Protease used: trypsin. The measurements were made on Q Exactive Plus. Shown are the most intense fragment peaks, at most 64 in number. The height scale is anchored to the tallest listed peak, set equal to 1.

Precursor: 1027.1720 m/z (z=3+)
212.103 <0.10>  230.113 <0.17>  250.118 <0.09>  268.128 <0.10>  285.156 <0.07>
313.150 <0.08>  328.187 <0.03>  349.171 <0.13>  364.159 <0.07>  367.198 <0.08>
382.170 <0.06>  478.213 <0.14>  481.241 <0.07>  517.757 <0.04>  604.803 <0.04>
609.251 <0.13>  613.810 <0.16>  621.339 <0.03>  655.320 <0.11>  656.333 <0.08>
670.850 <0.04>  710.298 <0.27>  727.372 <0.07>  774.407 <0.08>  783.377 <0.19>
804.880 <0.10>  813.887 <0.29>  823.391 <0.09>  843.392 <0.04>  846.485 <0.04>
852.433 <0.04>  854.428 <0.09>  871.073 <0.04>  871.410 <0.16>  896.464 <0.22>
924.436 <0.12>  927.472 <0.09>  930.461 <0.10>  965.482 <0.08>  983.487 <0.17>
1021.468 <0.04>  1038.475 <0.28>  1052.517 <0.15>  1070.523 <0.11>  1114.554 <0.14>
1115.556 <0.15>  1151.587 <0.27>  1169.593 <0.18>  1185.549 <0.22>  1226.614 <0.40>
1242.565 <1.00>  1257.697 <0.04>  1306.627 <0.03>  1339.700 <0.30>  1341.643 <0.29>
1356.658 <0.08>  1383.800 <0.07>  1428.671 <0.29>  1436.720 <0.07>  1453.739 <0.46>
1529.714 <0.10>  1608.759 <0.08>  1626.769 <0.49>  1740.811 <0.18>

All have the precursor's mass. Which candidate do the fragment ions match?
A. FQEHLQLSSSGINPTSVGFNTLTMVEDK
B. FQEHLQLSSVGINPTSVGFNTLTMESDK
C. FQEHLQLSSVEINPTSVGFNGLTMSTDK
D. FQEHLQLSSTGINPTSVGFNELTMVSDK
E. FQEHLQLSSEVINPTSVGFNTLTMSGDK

B
Matched b and y ions by option: 5 for A, 26 for B, 8 for C, 6 for D and 7 for E.

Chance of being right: 99%
Annotation: 349.171 y3, 478.213 y4, 609.251 y5, 710.298 y6, 823.391 y7, 924.436 y8, 1038.475 y9, 1185.549 y10, 1242.565 y11, 1341.643 y12, 1428.671 y13, 1529.714 y14, 1626.769 y15, 813.887 y15(2+), 1740.811 y16, 655.320 b5, 783.377 b6, 896.464 b7, 983.487 b8, 1070.523 b9, 1169.593 b10, 1226.614 b11, 613.810 b11(2+), 1339.700 b12, 1453.739 b13, 727.372 b13(2+), 1608.759 y15-H2O, 804.880 y15-H2O(2+), 965.482 b8-H2O, 1052.517 b9-H2O, 1151.587 b10-H2O, 604.803 b11-H2O(2+), 1436.720 b13-NH3, 212.103 internal NP, 285.156 internal GIN, 313.150 internal NPT